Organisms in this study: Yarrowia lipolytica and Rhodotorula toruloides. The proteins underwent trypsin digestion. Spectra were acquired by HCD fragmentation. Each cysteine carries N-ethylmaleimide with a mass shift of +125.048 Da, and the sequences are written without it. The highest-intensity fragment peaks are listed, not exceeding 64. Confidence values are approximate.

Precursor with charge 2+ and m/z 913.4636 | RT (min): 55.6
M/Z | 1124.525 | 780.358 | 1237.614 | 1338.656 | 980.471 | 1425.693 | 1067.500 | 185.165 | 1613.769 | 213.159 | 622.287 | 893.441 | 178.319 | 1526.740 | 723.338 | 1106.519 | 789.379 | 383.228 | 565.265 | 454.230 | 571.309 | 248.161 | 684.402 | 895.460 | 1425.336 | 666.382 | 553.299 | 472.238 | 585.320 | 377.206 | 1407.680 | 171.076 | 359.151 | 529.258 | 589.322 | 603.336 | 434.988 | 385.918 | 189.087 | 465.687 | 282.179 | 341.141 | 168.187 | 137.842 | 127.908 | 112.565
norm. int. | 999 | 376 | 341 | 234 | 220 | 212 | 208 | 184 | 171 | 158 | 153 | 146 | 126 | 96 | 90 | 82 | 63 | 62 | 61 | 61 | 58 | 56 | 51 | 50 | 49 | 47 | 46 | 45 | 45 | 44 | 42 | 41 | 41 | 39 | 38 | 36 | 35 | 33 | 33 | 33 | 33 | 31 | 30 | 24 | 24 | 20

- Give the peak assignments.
  248.161 y2 +TK | 377.206 y3 +E | 565.265 y5 +GM | 622.287 y6 +G | 723.338 y7 +T | 780.358 y8 +G | 893.441 y9 +L | 980.471 y10 +S | 1067.500 y11 +S | 1124.525 y12 +G | 1237.614 y13 +L | 1338.656 y14 +T | 1425.693 y15 +S | 1526.740 y16 +T | 1613.769 y17 +S | 213.159 b2 +LV | 589.322 b6 | 1106.519 y12-18 | 1407.680 y15-18 | 282.179 b3-18 | 383.228 b4-18 | 571.309 b6-18 | 185.165 a2 | 171.076 int(ST-18) | 189.087 int(ST)

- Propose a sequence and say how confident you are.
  {"LVSTSTLGSSLGTGGMETK": 0.99}

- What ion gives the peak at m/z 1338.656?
  The signal at m/z 1338.656 is annotated y14: the last 14 residues (TLGSSLGTGGMETK), charge 1+.

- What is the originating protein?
  Aspartate/glutamate/uridylate kinase (FGENESH: predicted gene_7.81, A0A0K3CH36, Rhodotorula toruloides), residues 210 to 228 (shared; other genes: 1).

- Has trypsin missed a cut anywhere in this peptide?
  The peptide contains none.

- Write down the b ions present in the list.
  b2 and b6.